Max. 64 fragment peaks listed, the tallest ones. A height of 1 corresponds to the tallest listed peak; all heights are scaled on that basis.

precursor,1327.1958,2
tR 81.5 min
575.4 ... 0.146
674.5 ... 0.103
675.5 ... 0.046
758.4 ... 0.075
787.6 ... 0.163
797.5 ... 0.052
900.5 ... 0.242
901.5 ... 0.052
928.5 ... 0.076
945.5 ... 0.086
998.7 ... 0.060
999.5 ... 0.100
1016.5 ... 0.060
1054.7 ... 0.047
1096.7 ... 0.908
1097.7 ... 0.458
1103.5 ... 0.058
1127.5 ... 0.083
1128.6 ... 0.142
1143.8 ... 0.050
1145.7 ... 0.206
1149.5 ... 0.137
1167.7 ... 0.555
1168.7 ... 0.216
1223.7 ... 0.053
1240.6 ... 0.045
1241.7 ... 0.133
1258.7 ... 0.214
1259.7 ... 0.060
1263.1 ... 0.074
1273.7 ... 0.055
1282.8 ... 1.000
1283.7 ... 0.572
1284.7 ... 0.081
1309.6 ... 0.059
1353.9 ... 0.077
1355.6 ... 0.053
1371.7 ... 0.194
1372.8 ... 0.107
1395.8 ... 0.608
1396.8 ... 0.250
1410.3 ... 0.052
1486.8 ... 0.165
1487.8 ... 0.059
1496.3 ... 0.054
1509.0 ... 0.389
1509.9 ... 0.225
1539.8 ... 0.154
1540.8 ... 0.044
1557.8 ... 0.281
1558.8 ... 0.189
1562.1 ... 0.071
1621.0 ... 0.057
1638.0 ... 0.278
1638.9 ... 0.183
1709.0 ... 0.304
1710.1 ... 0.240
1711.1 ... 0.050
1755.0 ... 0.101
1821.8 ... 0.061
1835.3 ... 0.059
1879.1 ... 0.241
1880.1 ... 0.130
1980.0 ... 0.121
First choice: SDDIVNMGLAELIDAPVLLVGDIDR [99%]
Formula: C115H193N29O40S | Precursor error: +3.4 ppm | Measured neutral mass: 2652.377 Da | Residues the ladder does not order: S1-M7, G8-L9, P16-V17, G21-R25
Assigned peaks: 575.4: y5; 674.5: y6; 787.6: y7; 900.5: y8; 1096.7: y10; 1167.7: y11; 1282.8: y12; 1395.8: y13; 1509.0: y14; 1638.0: y15; 1709.0: y16; 1879.1: y18; 945.5: b9; 1016.5: b10; 1145.7: b11; 1258.7: b12; 1371.7: b13; 1486.8: b14; 1557.8: b15; 1980.0: b19; 1621.0: y15-NH3; 758.4: b7-NH3; 928.5: b9-NH3; 999.5: b10-NH3; 1127.5: b11-H2O; 1128.6: b11-NH3; 1240.6: b12-H2O; 1241.7: b12-NH3; 1353.9: b13-H2O; 1539.8: b15-H2O; 675.5: y6 isotope; 901.5: y8 isotope; 1097.7: y10 isotope; 1259.7: b12 isotope; 1283.7: y12 isotope; 1372.8: b13 isotope; 1396.8: y13 isotope; 1487.8: b14 isotope; 1509.9: y14 isotope; 1558.8: b15 isotope; 1638.9: y15 isotope; 1710.1: y16 isotope; 1880.1: y18 isotope

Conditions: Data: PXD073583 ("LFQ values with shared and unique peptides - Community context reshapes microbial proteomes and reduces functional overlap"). Synthetic consortia of gut-derived bacteria were grown as single cultures, pairwise cultures and four-member communities in YCFA medium with wheat straw fiber or fructose as the carbon source. Proteomes of cell pellets and supernatants were profiled to test how community partners, versus carbon source, shape each species' protein abundance and functional overlap. Cell pellets sonicated, proteins separated by SDS-PAGE with in-gel digestion, or S-Trap plus basic pH reversed-phase fractionation for pairwise pellets; supernatants enriched with StrataClean beads then gel. C18 nanoLC, CID data-dependent MS/MS on LTQ Orbitrap, Velos Pro or Elite. The sample: medium: YCFA medium. Protease for the digest: trypsin. Precursors were fragmented using CID. Low-resolution MS/MS; allow 0.5 m/z on fragment masses.